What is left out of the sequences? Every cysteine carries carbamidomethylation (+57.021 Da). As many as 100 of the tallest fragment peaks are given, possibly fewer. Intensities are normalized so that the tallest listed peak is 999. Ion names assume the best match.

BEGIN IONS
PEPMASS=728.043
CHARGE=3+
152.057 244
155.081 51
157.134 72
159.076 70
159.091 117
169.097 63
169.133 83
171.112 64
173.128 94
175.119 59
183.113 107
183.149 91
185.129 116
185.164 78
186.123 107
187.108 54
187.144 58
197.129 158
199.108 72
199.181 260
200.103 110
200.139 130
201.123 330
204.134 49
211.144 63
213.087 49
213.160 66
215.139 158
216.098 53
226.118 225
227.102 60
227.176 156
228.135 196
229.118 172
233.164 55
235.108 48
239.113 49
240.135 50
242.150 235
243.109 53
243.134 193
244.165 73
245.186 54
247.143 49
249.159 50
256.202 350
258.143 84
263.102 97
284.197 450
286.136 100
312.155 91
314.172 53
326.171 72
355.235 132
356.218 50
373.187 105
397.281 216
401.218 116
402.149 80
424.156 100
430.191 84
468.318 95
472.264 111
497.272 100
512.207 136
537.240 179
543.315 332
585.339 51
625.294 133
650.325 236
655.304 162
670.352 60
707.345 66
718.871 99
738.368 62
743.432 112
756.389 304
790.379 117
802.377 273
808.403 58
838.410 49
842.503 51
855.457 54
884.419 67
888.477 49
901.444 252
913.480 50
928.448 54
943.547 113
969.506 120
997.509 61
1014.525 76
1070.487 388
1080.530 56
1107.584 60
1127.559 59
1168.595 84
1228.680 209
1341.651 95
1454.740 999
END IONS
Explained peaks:
* 756.39 = y7
* 802.38 = b7
* 901.44 = b8
* 228.14 = b2
* 655.30 = b6
* 227.18 = y2-H2O
* 200.14 = a2
* 969.51 = y9
* 497.27 = y4
* 430.19 = b4
* 1168.60 = y11
* 1014.53 = b9
* 884.42 = b8-NH3
* 1080.53 = y10-NH3
* 245.19 = y2
* 855.46 = y8
* 240.14 = y4-H2O++
Proposed peptide: LNSDPQFVLAQNVGTTHDLL
Probability: 99%
Bonds covered: 11 of 19
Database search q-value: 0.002
Source protein: Bleomycin hydrolase (Blmh, Q8R016)
Organism: Mus musculus
Observed mass: 2181.107 Da

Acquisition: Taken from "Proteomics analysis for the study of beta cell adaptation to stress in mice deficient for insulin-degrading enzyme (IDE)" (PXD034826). Species: Mus musculus. Recorded for this sample: strain: NOD; material: pancreatic islets. Enzyme: trypsin. Data were collected on timsTOF. The software merged each recognised isotope cluster into one peak at charge 1.